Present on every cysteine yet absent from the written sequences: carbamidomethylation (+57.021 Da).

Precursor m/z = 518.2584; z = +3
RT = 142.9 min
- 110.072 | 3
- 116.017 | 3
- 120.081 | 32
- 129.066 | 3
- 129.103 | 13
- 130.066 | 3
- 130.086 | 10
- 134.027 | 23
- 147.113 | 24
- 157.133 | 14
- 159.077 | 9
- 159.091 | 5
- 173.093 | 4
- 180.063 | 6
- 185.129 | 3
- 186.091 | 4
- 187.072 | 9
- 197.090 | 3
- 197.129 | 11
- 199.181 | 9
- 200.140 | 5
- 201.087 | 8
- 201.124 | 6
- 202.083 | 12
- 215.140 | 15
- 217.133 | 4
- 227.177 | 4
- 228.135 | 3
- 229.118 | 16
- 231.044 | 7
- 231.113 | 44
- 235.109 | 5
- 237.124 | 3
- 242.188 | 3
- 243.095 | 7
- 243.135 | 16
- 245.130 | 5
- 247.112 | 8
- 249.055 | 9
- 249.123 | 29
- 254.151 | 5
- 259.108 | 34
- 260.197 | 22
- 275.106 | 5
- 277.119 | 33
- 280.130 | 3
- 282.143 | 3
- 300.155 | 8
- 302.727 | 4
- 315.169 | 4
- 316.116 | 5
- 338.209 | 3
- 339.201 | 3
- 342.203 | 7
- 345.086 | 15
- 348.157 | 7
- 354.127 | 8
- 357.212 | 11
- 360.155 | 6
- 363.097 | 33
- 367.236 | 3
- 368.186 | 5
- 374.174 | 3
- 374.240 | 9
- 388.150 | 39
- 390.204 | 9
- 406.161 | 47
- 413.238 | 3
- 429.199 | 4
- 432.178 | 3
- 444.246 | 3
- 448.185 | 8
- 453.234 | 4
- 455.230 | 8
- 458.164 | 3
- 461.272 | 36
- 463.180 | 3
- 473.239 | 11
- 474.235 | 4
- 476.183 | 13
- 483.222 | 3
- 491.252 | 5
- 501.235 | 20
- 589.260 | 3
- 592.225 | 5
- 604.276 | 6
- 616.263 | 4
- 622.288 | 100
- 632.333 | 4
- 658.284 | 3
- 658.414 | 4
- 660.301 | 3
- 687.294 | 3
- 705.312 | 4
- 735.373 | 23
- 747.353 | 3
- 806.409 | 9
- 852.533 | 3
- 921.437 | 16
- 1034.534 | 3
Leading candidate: EFEIIDALCSN[Deamidated]LK (confidence 55%) / another sequence or form (confidence 45%)
Observed mass: 1551.753 Da
Ion assignments: 120.08 imm. F, 129.10 y(1)-H2O, 130.09 y(1)-NH3, 147.11 y(1), 157.13 internal AL-CO, 159.08 internal DA-CO, 185.13 internal AL, 187.07 internal DA, 199.18 internal II-CO, 201.12 internal ID-CO, 215.14 internal EI-CO, 227.18 internal II, 229.12 internal ID, 242.19 y(2)-H2O, 243.14 internal EI, 249.12 a(2), 259.11 b(2)-H2O, 260.20 y(2), 277.12 b(2), 300.16 internal IDA, 342.20 internal IID, 345.09 internal CSN[Deamidated]-H2O, 357.21 y(3)-H2O, 363.10 internal CSN[Deamidated], 368.19 y(6)++, 388.15 b(3)-H2O, 390.20 internal FEI, 406.16 b(3), 413.24 internal IIDA, 444.25 y(4)-H2O, 476.18 internal LCSN[Deamidated], 501.24 b(4)-H2O, 604.28 y(5)-H2O, 622.29 y(5), 632.33 b(5), 735.37 y(6), 747.35 b(6), 806.41 y(7), 921.44 y(8)

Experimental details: The study's record names Caenorhabditis elegans and Homo sapiens. Enzyme: trypsin. The spectra come from Q Exactive HF, and fragmentation was by HCD.